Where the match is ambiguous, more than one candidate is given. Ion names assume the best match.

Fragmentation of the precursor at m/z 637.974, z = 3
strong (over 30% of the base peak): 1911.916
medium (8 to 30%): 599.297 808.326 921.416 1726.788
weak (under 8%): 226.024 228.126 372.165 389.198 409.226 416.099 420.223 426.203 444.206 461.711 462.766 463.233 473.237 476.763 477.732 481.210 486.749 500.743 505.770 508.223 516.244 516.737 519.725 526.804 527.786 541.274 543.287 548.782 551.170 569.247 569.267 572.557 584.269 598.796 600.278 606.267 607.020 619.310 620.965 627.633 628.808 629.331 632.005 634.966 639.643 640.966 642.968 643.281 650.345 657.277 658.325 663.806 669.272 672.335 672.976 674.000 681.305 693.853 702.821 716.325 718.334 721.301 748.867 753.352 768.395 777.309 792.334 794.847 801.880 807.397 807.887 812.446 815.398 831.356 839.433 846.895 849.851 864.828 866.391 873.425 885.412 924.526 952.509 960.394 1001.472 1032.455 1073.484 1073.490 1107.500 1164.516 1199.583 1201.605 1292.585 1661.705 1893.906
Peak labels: y3 = 409.226; b8^2 = 420.223; b9^2 = 476.763; y4 = 569.267; b11^2 = 598.796; b12^2 = 672.335; y5 = 716.325; y12^2 = 748.867; b7 = 768.395; y6 = 831.356; b8 = 839.433; a9 = 924.526; b9 = 952.509; y7 = 960.394; y8 = 1073.484; y14 = 1726.788; precursor = 1911.916
Peptide matches:
- GKDDRPVALEDFC[+57.0215]PHR	99%
Molecular formula: C81H126N26O26S | Theoretical neutral mass: 1910.9057 Da | Share of listed intensity explained: 47% | Backbone bonds with an ion: 9 of 15 | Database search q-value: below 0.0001 | Source protein: Vanillate demethylase oxygenase subunit A vanA (vanA, A0A0H3CAL1) | Measured neutral mass: 1910.900 Da | Order not shown by the fragments: G1-K2, R5-V7, P14-R16

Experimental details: The sample was taken from Caulobacter vibrioides NA1000. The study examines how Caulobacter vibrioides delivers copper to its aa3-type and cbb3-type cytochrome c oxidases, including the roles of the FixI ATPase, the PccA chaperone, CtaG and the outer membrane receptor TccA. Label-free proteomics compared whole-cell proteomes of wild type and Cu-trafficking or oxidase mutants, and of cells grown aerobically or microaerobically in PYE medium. Conditions of this sample: strain: NA1000; material: whole cells. Proteins were cut into peptides with trypsin. The instrument in this experiment was timsTOF Pro.